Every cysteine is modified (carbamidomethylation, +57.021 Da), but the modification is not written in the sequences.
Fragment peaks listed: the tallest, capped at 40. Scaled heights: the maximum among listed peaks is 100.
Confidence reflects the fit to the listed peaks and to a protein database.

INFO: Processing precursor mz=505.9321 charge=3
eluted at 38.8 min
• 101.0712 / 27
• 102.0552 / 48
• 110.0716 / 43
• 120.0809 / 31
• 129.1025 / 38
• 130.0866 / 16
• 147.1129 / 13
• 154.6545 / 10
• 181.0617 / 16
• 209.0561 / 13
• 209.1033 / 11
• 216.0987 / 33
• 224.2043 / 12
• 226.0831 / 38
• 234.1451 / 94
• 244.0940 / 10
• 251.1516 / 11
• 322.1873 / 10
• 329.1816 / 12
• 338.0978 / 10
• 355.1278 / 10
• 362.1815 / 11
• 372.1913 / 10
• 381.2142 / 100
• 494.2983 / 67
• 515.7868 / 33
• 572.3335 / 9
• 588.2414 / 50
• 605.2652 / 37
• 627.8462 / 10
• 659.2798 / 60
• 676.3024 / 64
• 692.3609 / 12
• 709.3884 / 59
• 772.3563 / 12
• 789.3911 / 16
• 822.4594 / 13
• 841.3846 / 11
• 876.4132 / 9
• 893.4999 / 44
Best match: ENELHALSQLFSK - almost certain, 99%
PTMs: none
Precursor mass error: +1.0 ppm
Share of listed intensity explained: 80%
Cleavages seen: 9 of 12
Neutral mass: 1514.774 Da
Stretches of unproven order: E1-N2, A6-L7, S8-Q9
Annotation: Imm-Q (101.0712); a1 (102.0552); Imm-H (110.0716); Imm-F (120.0809); y1-H2O (129.1025); y1-NH3 (130.0866); y1 (147.1129); int. HA (209.1033); a2 (216.0987); b2-H2O (226.0831); y2 (234.1451); b2 (244.0940); int. LH (251.1516); int. LHA (322.1873); int. LSQ (329.1816); b3-H2O (355.1278); y3 (381.2142); y4 (494.2983); y9++ (515.7868); y10++ (572.3335); b5-H2O (605.2652); y11-H2O++ (627.8462); b6-H2O (676.3024); y6-NH3 (692.3609); y6 (709.3884); b7-H2O (789.3911); b8-H2O (876.4132); y8 (893.4999)

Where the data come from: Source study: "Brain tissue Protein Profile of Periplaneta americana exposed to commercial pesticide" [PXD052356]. Origin (species): Periplaneta americana. Experimental condition: material: brain tissue; treatment: commercial pesticide (Laxman Rekha). Protease for the digest: trypsin. Setup: Q Exactive, HCD.